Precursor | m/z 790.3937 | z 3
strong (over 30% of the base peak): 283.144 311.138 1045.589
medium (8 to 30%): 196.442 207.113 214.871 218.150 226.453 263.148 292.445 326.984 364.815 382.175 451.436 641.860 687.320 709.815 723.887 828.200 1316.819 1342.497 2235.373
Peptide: FYAYDGEELHVVASSLEQLAK 60%
Measured neutral mass: 2368.159 Da
What each peak is: {"218.150": "y2", "283.144": "a2", "311.138": "b2", "382.175": "b3", "1045.589": "y10"}

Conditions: Sampled organism(s): Sparus aurata. The sample: material: skin mucus; treatment: hypoxia. Digestion of the proteins employed trypsin. Instrument for these spectra: Q Exactive.